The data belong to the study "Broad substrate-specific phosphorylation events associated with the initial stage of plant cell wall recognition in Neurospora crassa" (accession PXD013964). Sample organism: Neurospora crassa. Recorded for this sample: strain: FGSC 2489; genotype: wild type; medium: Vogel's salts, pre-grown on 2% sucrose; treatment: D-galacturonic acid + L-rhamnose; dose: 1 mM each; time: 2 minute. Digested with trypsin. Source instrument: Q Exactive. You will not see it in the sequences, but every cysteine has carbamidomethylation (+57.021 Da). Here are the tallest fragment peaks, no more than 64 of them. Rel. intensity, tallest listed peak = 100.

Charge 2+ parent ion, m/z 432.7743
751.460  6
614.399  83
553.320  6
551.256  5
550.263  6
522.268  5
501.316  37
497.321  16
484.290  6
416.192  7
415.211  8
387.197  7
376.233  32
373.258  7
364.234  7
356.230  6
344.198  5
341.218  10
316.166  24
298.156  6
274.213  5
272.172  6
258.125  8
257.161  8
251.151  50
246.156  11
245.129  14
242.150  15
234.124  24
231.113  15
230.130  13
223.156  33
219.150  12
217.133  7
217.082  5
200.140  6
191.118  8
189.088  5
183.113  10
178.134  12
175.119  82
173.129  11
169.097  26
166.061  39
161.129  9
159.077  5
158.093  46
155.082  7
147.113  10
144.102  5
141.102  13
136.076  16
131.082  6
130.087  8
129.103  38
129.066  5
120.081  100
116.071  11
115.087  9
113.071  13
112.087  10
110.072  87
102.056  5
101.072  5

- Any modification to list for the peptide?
  No.

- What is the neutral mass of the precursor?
  863.534 Da [(m/z − 1.00728) × 2].

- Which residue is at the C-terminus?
  R (arginine).

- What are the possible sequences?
  IHLQVVR
Est. probability: 99%

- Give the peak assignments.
  101.072 imm. Q; 110.072 imm. H; 112.087 imm. R-NH3; 158.093 y1-NH3; 175.119 y1; 223.156 a2; 242.150 internal-LQ; 251.151 b2; 257.161 y2-NH3; 341.218 internal-LQV; 356.230 y3-NH3; 364.234 b3; 373.258 y3; 376.233 y6++; 484.290 y4-NH3; 501.316 y4; 614.399 y5; 751.460 y6